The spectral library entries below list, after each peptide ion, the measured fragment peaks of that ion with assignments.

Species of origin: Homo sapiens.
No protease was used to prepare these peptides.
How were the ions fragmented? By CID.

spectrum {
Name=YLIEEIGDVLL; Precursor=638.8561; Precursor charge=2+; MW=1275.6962
mz	INTENSITY	Ion
178.245	58
190.050	27
192.046	20
245.186	36	y2
385.208	28
410.305	37
419.233	12
436.321	18
446.328	34
454.330	15
472.278	24
472.342	23
498.292	33	y5-H2O
513.366	26
514.369	182
516.305	80	y5
516.382	208
516.766	16
517.340	27
519.282	16	b4
573.308	133
577.367	46
580.840	23
582.263	14
582.757	57
595.376	51
601.323	15
603.321	136
607.367	13
611.372	14	y6-H2O
613.389	134
616.302	28
618.264	17
619.337	33
620.340	446
620.832	23
621.112	47
621.211	13
621.277	17
621.332	999
621.388	24
636.832	13
646.294	32
648.324	29	b5
649.408	24
656.359	14
661.359	13
662.305	20
664.305	148
666.300	56
704.131	18
755.208	15
758.428	16	y7
761.409	144	b6
795.117	14
818.411	20
887.470	33	y8
931.478	20
933.457	18	b8
1032.403	13
1032.524	144	b9
1044.559	22
1145.611	116	b10
1159.587	17
}
Assignment confidence: confident, 99%

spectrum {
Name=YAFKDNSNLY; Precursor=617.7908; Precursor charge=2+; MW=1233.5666
mz	INTENSITY	Ion
178.246	371
207.112	140	a2
235.107	104	b2
295.165	85	y2
382.177	105	b3
396.314	59
432.337	75
434.239	158
448.341	82
450.284	79
450.349	81
452.250	181
459.754	60
462.200	119	b8-NH3^2
470.710	150	b8^2
482.297	96
492.216	64
500.308	65
509.736	124
510.228	256
510.271	94	b4
513.257	317
518.249	291	b9-H2O^2
518.742	710	b9-NH3^2
527.253	999	b9^2
543.717	137
552.722	307
560.784	60
563.372	327
565.036	122
565.290	86
577.249	69
577.766	62
579.725	95
581.386	440
586.271	59
596.311	58
597.738	76
599.341	102
599.397	662
599.733	98
599.789	97
600.271	151
600.772	160
601.310	169
653.865	73
672.328	75
724.036	87
724.377	193
742.279	88
753.050	276
753.384	284
809.350	63	b7-NH3
826.377	70	b7
853.404	135	y7
877.448	97
890.437	79
923.391	102	b8-NH3
940.415	460	b8
983.444	118	y8-NH3
1000.475	381	y8
1019.449	73
1036.477	159	b9-NH3
1053.501	519	b9
}
Assignment confidence: fairly confident, 90%
Alternative assignments: FSFKDNSNLY (doubtful, 10%)

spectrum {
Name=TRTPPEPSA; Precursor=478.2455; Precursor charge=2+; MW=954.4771
mz	INTENSITY	Ion
151.132	108
172.133	23
178.241	61
178.251	62
185.092	56	internal-PS
209.103	34
225.098	39
241.092	21
256.129	121	y3-H2O
258.156	34	b2
274.122	23
274.140	539	y3
308.170	22
324.606	38
333.612	51
343.173	19
348.617	26
355.625	72
359.204	35	b3
370.631	30
371.100	47
371.122	65
390.206	64	b7^2
397.683	46
401.166	19
403.162	25
403.736	23
410.169	24
416.171	33
421.724	18
424.718	32	b8-H2O^2
425.175	50
432.185	29
432.662	21
433.201	225
433.727	164
434.161	18
438.184	24
441.168	113
442.736	22
445.140	36
447.167	104
447.208	71
451.728	19
454.178	55
456.174	249
458.003	18
459.751	69
460.177	52
460.239	76
461.171	108
463.183	229
463.236	22
495.857	25
511.108	23
514.333	22
597.290	44	y6
612.381	30
648.351	52
682.352	999	b6
698.336	80	y7
731.281	48
747.420	32
794.357	67
}
Assignment confidence: confident, 99%

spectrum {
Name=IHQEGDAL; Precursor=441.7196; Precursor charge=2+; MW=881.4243
mz	INTENSITY	Ion
132.101	48	y1
151.135	96
166.053	40
178.247	104
182.081	48
203.139	52	y2
245.186	145
251.150	44	b2
281.149	42
293.148	52
302.153	82
305.674	73
317.686	67
319.672	333
327.203	58
337.690	200
351.687	286
362.217	152
367.167	46	b7-H2O^2
376.173	147	b7^2
376.214	999
383.685	38
397.407	53
397.607	46
403.006	102
403.206	147
403.407	53
404.981	53
409.219	98
409.712	88
417.054	199
417.221	195
417.389	187
418.716	62
418.760	44
419.220	71
422.416	58
422.616	80
422.817	50
423.169	43
423.708	58
424.154	58
425.994	48
426.244	36
427.000	56
445.011	36
482.248	81
499.247	35
500.465	41
503.506	150
503.755	127
508.251	65	b4
526.473	41
539.269	58
548.637	102
548.972	55
550.976	37
569.540	40
603.300	110
634.368	100
638.337	428
680.299	185	b6
702.368	183
751.337	535	b7
}
Assignment confidence: confident, 99%

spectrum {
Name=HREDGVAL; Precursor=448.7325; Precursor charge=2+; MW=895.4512
mz	INTENSITY	Ion
132.102	12	y1
151.134	19
178.242	13
203.139	106	y2
294.167	23	b2
298.132	15	b5^2
333.669	138
338.662	14	b6-H2O^2
347.667	251	b6^2
361.028	16
362.026	30
363.024	14
369.188	91
374.180	46	b7-H2O^2
383.164	14
383.185	999	b7^2
392.191	44
408.186	18
425.731	36
430.090	11
430.330	12
430.722	19
431.089	22
432.087	360
433.084	126
538.237	66	b4
595.258	25	b5
694.327	306	b6
759.399	12	y7
765.364	120	b7
}
Assignment confidence: confident, 99%